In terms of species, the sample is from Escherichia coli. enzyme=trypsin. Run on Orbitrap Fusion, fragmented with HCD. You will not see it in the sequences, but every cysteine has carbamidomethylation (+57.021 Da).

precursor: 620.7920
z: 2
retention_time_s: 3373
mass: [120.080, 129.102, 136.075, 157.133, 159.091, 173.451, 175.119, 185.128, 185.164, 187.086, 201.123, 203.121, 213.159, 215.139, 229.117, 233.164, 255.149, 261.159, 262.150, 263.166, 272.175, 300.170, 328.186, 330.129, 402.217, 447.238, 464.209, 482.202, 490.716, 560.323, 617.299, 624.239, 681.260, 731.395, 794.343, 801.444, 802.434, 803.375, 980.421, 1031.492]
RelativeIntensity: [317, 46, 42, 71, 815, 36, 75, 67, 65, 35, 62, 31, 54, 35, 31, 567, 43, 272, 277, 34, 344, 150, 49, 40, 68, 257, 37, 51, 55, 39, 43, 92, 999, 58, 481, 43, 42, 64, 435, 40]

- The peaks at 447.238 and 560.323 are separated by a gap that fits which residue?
  Observed difference: 113.085. Matching residue: leucine or isoleucine (L/I). Residue mass: 113.084.

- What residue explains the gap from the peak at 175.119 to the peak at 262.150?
  Spacing 87.031 -> serine (S), residue mass 87.032.

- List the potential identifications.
  - FLWIGCSDSR (0.99)

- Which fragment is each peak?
  175.119 (y1); 262.150 (y2); 464.209 (y4); 624.239 (y5); 681.260 (y6); 794.343 (y7); 980.421 (y8); 490.716 (y8++); 261.159 (b2); 447.238 (b3); 560.323 (b4); 482.202 (y8-NH3++); 233.164 (a2); 272.175 (internal LW-CO); 300.170 (internal LW); 120.080 (F immonium); 159.091 (W immonium)

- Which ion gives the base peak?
  The ion at m/z 681.260 is y6, corresponding to the last 6 residues (GCSDSR), charge 1+.

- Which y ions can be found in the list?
  y1, y2, y4, y5, y6, y7 and y8.